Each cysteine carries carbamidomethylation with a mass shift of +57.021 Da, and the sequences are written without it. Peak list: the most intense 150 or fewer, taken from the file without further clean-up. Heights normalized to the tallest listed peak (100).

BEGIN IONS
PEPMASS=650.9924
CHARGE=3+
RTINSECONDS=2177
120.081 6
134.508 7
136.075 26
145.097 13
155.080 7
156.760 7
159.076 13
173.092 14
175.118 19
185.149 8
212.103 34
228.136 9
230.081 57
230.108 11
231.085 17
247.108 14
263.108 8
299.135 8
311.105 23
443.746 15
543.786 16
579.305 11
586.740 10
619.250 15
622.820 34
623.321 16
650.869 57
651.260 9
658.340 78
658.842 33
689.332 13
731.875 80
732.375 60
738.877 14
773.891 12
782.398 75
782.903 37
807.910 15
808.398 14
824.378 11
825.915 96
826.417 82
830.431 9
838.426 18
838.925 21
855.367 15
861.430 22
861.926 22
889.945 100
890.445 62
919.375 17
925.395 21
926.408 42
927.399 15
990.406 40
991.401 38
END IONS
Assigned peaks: 175.118 [y1 +R] | 443.746 [y9(2+)] | 543.786 [y11(2+) +AE] | 579.305 [y12(2+) +A] | 622.820 [y13(2+) +S] | 658.340 [y14(2+) +A] | 731.875 [y15(2+) +F] | 782.398 [y16(2+) +T] | 825.915 [y17(2+) +S] | 861.430 [y18(2+) +A] | 889.945 [y19(2+) +G] | 173.092 [b2 +AT] | 773.891 [y16-NH3(2+)] | 155.080 [b2-H2O] | 212.103 [b3-H2O] | 689.332 [b8-H2O] | 145.097 [a2] | 159.076 [int. TG] | 299.135 [int. PSGG] | 120.081 [immonium F] | 623.321 [y13(2+) 13C] | 658.842 [y14(2+) 13C] | 732.375 [y15(2+) 13C] | 782.903 [y16(2+) 13C] | 826.417 [y17(2+) 13C] | 861.926 [y18(2+) 13C] | 890.445 [y19(2+) 13C]
Candidates: {"ATGASTFASAAEARPSGGSVR": "firm"}
Chemical formula: C80H131N27O30
Calculated monoisotopic mass: 1949.9555 Da
Share of listed intensity explained: 63%
Bond coverage: 11 of 20
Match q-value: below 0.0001
Source protein: DNA-directed RNA polymerase II RPB3 (POLR2C, A0A125YK37)
Organism: Toxoplasma gondii
Observed mass: 1949.955 Da

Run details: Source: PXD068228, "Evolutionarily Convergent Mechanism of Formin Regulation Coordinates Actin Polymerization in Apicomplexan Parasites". The biological source of the sample is Toxoplasma gondii ME49. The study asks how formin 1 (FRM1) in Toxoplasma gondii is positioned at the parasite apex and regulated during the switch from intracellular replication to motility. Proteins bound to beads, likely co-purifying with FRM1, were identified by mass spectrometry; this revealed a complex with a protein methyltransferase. Conditions of this sample: strain: ME49; extract: in-gel tryptic digest. Protein cleavage by trypsin. Measurements were performed with Orbitrap Eclipse as the instrument.